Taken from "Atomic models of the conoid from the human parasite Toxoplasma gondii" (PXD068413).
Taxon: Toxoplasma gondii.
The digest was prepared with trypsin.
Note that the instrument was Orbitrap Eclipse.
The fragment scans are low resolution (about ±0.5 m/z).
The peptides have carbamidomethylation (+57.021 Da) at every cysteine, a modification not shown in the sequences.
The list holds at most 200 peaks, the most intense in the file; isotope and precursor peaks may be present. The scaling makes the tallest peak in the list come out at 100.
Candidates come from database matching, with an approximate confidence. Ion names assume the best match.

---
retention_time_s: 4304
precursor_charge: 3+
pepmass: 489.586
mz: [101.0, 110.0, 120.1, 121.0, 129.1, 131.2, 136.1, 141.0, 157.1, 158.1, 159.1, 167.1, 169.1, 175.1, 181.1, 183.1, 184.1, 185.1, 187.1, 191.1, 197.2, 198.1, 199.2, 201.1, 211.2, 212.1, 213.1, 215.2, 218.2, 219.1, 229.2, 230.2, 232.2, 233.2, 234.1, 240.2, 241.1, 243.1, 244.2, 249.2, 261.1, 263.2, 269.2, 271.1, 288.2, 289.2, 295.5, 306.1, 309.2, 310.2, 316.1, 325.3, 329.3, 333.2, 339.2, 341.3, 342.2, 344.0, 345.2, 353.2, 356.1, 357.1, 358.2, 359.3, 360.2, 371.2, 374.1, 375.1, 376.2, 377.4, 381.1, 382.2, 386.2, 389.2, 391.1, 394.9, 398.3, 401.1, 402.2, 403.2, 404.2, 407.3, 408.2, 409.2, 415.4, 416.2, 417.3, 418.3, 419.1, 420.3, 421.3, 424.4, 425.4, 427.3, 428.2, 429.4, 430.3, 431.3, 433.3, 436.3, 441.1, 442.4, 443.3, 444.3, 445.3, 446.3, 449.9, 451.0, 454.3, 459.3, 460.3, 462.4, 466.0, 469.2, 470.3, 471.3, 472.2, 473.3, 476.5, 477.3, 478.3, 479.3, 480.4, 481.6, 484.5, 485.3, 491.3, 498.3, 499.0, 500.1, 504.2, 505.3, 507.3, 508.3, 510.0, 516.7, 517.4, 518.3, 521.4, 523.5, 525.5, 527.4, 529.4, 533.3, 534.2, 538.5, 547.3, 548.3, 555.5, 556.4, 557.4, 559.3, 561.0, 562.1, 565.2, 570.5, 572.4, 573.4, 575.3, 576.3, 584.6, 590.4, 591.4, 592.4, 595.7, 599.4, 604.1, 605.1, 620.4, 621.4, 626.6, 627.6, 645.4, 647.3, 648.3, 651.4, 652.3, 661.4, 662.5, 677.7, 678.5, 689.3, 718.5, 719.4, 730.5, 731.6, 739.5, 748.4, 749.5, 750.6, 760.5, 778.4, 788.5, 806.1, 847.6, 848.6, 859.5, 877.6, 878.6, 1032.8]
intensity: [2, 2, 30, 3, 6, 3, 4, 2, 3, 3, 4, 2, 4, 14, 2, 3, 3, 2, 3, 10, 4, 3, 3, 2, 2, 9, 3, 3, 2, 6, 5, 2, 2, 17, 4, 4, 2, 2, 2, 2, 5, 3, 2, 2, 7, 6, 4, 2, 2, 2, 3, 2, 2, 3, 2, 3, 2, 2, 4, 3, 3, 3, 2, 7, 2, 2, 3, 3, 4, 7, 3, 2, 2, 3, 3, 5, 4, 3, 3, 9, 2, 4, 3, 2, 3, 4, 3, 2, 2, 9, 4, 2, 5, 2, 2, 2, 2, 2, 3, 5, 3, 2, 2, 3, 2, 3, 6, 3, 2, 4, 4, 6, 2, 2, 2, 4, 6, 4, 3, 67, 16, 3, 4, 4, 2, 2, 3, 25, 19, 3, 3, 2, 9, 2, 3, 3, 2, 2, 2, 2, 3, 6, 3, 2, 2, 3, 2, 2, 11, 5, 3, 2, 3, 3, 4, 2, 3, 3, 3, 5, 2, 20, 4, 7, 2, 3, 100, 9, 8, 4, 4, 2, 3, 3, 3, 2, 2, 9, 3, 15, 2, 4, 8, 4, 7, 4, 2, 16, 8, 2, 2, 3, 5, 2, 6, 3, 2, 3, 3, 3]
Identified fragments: 175.1 -> y1; 333.2 -> y3; 420.3 -> y4; 477.3 -> y5; 590.4 -> y6; 661.4 -> y7; 748.4 -> y8; 847.6 -> y9; 436.3 -> b4; 507.3 -> b5; 620.4 -> b6; 191.1 -> a2; 120.1 -> F immonium; 478.3 -> y5 13C; 508.3 -> b5 13C; 591.4 -> y6 13C; 662.5 -> y7 13C; 749.5 -> y8 13C; 848.6 -> y9 13C
Putative IDs:
1) AFGCALVSALGSSAR - 99%
Modifications: only the fixed ones; Chemical formula: C62H103N19O20S; Share of listed intensity explained: 24%; Bonds covered: 10 of 14; Source protein: Apicoplast triosephosphate translocator APT1 (APT1, S8F1G8); Taxon: Toxoplasma gondii; Observed mass: 1465.736 Da; Residues the ladder does not order: A1-C4, S13-A14